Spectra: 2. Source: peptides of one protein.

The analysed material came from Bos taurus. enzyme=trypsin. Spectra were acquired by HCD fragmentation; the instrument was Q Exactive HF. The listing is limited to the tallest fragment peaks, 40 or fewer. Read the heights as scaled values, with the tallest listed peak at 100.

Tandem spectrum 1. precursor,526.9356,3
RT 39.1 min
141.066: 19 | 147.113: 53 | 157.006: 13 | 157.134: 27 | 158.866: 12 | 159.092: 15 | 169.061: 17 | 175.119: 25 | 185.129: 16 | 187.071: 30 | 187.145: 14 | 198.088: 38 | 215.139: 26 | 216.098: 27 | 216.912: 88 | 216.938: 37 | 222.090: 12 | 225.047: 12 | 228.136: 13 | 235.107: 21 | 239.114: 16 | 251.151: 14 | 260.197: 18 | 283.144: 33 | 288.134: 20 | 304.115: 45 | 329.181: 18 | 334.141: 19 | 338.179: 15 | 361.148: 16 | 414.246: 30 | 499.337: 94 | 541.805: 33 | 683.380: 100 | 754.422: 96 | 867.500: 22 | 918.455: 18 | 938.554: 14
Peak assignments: {"683.38": "y6+", "754.42": "y7+", "147.11": "y1+", "198.09": "int(GSA-H2O)", "541.81": "y11++", "187.07": "b2+", "216.10": "int(GSA)", "867.50": "y8+", "334.14": "b3+", "329.18": "int(GSAL)", "169.06": "b2-H2O+", "938.55": "y9+"}
Possible sequences:
1) EGFYGSALAPRPADK: very strong

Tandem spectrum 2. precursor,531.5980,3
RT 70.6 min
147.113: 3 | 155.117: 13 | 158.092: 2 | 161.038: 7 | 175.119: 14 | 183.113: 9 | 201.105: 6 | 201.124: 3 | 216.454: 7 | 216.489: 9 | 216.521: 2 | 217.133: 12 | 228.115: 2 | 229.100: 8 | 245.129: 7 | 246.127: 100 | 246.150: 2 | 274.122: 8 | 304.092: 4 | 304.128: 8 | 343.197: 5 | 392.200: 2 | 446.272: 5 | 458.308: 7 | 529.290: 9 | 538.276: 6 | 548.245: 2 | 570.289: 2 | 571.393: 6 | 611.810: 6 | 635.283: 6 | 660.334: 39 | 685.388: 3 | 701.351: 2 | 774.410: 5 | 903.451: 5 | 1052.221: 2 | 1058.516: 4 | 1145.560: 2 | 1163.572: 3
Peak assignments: {"246.13": "a2+", "660.33": "y10++", "175.12": "y1+", "217.13": "int(PF-CO)", "529.29": "y4+", "274.12": "b2+", "245.13": "int(PF)", "635.28": "int(PFFQD)", "538.28": "y8++", "611.81": "y9++", "343.20": "y5++", "1058.52": "y8-NH3+", "685.39": "y5+", "158.09": "y1-NH3+", "392.20": "y6-NH3++"}
Possible sequences:
1) C(+57.02)LPFFQDRPWAR: very strong

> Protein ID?
Laminin subunit gamma 3 (LAMC3, F1N0T1).